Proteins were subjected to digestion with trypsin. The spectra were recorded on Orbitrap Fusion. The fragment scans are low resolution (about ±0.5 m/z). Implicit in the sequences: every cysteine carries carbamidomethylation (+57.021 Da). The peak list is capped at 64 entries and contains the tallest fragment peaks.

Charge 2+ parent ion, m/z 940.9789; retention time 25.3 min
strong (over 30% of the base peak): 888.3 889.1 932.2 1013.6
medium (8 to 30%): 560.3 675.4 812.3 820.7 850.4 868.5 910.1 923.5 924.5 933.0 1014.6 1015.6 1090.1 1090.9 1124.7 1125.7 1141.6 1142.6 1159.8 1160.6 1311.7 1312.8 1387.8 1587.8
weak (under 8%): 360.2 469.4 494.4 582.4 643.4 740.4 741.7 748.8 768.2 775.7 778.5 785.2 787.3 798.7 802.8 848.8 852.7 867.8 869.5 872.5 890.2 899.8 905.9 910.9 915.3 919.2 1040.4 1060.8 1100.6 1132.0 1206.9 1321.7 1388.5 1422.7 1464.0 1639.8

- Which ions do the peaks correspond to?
  y4	560.3
y5	675.4
y8	1013.6
y9	1141.6
y11	1311.7
y14	1639.8
y14^2	820.7
b7	740.4
b8	868.5
b11	1206.9
b12	1321.7
b14	1587.8
y9-17	1124.7
b8-18	850.4
b10-18	1060.8
parent-18^2	932.2
b8 M+1	869.5
y8 M+1	1014.6
y9 M+1	1142.6
y11 M+1	1312.8

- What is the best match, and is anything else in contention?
  * LQAEQGIQPLQDEHFK (prob. 0.99)

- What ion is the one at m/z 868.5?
  For m/z 868.5, the assignment is b8: the first 8 residues (LQAEQGIQ), charge 1+.

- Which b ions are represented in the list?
  b7, b8, b11, b12 and b14.

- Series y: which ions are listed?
  y4, y5, y8, y9, y11 and y14.